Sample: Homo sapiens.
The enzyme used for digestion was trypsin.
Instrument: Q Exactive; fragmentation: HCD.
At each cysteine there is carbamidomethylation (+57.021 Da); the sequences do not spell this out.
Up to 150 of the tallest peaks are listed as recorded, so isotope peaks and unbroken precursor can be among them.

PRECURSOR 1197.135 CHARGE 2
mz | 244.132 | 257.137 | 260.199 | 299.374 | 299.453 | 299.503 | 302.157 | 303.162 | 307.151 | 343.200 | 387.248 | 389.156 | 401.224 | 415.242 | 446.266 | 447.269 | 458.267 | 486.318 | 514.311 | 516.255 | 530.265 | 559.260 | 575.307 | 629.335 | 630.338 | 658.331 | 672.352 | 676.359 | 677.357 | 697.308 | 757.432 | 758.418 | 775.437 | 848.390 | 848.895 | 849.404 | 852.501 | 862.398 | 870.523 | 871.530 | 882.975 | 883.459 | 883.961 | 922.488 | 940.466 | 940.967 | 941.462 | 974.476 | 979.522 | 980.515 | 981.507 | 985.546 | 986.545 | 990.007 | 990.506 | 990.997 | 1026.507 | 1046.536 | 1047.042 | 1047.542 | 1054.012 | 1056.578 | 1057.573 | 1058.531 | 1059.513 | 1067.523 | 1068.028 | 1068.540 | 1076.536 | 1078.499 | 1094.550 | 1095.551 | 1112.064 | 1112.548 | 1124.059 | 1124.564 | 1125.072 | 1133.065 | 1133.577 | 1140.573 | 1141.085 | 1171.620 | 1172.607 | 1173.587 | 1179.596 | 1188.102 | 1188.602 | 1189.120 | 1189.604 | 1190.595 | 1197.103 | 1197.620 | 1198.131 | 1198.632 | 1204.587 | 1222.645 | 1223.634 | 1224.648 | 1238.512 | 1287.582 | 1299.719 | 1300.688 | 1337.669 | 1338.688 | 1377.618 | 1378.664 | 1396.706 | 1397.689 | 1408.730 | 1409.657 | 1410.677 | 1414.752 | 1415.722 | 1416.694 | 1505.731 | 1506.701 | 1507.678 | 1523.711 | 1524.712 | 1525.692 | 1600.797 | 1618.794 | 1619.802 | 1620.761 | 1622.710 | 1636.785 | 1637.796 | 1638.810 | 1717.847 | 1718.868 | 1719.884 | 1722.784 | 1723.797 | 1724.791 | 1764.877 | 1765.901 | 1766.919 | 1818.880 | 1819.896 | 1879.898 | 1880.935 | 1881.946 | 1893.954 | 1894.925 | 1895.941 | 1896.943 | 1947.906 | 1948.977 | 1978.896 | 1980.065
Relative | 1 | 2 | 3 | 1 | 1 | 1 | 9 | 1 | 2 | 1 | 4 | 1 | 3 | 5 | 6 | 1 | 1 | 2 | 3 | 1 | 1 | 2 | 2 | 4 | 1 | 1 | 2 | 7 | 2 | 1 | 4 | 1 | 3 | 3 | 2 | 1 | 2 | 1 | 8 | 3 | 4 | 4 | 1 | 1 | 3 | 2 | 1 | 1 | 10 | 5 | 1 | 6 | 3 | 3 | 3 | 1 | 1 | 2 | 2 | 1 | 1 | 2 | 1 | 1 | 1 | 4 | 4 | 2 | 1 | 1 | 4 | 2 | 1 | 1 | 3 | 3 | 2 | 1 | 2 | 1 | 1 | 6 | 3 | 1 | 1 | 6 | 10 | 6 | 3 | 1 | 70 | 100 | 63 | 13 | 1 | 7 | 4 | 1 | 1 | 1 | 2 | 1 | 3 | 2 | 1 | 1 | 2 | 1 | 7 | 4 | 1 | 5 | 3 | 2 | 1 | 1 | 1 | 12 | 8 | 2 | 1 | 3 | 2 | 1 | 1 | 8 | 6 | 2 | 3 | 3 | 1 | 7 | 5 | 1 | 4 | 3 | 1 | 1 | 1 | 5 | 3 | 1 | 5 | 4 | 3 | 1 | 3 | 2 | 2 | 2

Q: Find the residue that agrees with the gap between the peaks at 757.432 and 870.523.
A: The peaks are 113.091 apart, matching leucine or isoleucine (L/I) with residue mass 113.084.

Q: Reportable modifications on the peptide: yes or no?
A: None to report.

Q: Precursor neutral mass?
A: 2392.255 Da; that is (m/z − 1.00728) times 2.

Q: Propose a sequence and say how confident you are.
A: LGMIVDKIDADKDGFVTEGELK (99%)

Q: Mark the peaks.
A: 260.199 [y2] | 446.266 [y4] | 575.307 [y5] | 676.359 [y6] | 775.437 [y7] | 922.488 [y8] | 979.522 [y9] | 1094.550 [y10] | 1222.645 [y11] | 1337.669 [y12] | 1408.730 [y13] | 1523.711 [y14] | 1636.785 [y15] | 1764.877 [y16] | 882.975 [y16^2+] | 1879.898 [y17] | 940.466 [y17^2+] | 990.007 [y18^2+] | 1046.536 [y19^2+] | 1112.064 [y20^2+] | 1140.573 [y21^2+] | 302.157 [b3] | 415.242 [b4] | 514.311 [b5] | 629.335 [b6] | 757.432 [b7] | 870.523 [b8] | 985.546 [b9] | 1056.578 [b10] | 1171.620 [b11] | 1299.719 [b12] | 1414.752 [b13] | 1618.794 [b15] | 974.476 [b18^2+] | 1067.523 [b20^2+] | 1124.059 [b21^2+] | 658.331 [y6-18] | 1076.536 [y10-18] | 1505.731 [y14-18] | 1506.701 [y14-17] | 852.501 [b8-18] | 1396.706 [b13-18] | 1397.689 [b13-17] | 1600.797 [b15-18] | 1058.531 [b20-18^2+] | 387.248 [a4] | 1188.102 [precursor-18^2+] | 244.132 [DK internal] | 343.200 [VDK internal] | 401.224 [GMIV internal] | 303.162 [b3 isotope] | 447.269 [y4 isotope] | 630.338 [b6 isotope] | 677.357 [y6 isotope] | 871.530 [b8 isotope] | 940.967 [y17^2+ isotope] | 941.462 [y17^2+ 2nd isotope] | 986.545 [b9 isotope] | 990.506 [y18^2+ isotope] | 1047.042 [y19^2+ isotope] | 1047.542 [y19^2+ 2nd isotope] | 1057.573 [b10 isotope] | 1068.028 [b20^2+ isotope] | 1095.551 [y10 isotope] | 1124.564 [b21^2+ isotope] | 1125.072 [b21^2+ 2nd isotope] | 1188.602 [precursor-18^2+ isotope] | 1524.712 [y14 isotope] | 1619.802 [b15 isotope] | 1637.796 [y15 isotope] | 1638.810 [y15 2nd isotope]

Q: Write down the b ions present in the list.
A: b3, b4, b5, b6, b7, b8, b9, b10, b11, b12, b13, b15, b18, b20 and b21.